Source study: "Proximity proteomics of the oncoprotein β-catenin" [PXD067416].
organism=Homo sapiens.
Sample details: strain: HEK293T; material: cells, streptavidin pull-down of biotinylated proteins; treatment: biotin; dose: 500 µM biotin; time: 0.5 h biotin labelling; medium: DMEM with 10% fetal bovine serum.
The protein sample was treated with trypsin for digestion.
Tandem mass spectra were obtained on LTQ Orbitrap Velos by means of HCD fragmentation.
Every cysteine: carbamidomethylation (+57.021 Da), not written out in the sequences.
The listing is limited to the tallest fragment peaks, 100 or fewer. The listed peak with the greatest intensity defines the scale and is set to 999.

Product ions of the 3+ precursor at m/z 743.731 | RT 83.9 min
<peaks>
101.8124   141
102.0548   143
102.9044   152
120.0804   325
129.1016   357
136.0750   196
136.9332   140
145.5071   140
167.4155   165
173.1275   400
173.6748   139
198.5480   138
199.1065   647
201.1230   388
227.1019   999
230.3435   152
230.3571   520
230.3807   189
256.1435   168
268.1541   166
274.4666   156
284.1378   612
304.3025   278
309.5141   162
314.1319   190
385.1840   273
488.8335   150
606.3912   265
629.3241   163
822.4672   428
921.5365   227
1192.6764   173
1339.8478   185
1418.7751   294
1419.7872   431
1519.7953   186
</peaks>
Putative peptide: LSPEPWTPETGLVTDAFKLK (90%)
Modified residues: none
Elemental formula: C104H161N23O31
Theoretical neutral mass: 2228.1729 Da
Intensity explained: 40%
Bonds covered: 6 of 19
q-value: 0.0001
Precursor neutral mass: 2228.171 Da
Labelled peaks:
imm(E) 102.0548
imm(F) 120.0804
y1-H2O 129.1016
a2 173.1275
b2 201.1230
SPE internal 314.1319
PWT internal 385.1840
y5 606.3912
y7 822.4672
y8 921.5365
y11 1192.6764
y13 1418.7751
y13 iso1 1419.7872